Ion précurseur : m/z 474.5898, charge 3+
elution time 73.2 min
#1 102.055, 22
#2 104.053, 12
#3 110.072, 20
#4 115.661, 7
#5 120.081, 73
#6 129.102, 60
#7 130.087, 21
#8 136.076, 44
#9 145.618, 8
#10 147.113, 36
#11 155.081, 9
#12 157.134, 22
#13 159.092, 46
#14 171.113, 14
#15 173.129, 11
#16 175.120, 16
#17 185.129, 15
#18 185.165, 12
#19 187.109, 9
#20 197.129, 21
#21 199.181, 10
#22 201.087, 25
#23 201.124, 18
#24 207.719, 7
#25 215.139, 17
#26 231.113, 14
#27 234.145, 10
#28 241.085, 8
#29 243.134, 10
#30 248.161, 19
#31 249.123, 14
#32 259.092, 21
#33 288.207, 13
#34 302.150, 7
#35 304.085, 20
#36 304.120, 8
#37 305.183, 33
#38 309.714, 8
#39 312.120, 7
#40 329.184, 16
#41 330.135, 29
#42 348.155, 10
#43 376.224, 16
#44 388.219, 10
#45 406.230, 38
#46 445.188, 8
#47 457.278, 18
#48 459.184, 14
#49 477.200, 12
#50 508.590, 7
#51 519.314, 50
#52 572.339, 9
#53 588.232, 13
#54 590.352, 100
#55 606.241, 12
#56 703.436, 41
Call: EFAEEIIALTGTK
Estimated probability: 99%
Other candidates: n/a
Modified residues: none | Elemental formula: C64H104N14O22 | Calculated mass: 1420.7450 Da | Precursor mass error: +1.8 ppm | Explained intensity: 62% | Bond coverage: 10 of 12 | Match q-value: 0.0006 | Protein: UDP-glucuronate decarboxylase (SAMN05192540_1185, A0A1H4L3V8) | Residues: 248-260 | Observed mass: 1420.748 Da | Stretches of unproven order: E1-A3
Fragment annotation: y6 at 590.352, imm. F at 120.081, y1-H2O at 129.102, y5 at 519.314, y7 at 703.436, y4 at 406.230, y1 at 147.113, y3 at 305.183, AE internal at 201.087, a1 at 102.055, IA-CO internal at 157.134, y1-NH3 at 130.087, EE internal at 259.092, LT-H2O internal at 197.129, y2 at 248.161, LT internal at 215.139, IA internal at 185.129, b4-H2O at 459.184, a2 at 249.123, b5-H2O at 588.232, b5 at 606.241, b4 at 477.200, y4-H2O at 388.219, EI internal at 243.134, b3 at 348.155, y6-H2O at 572.339

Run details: The sample comes from Maribacter sp. MAR_2009_72. The sample was digested using trypsin. Data were collected with HCD fragmentation on Q Exactive HF.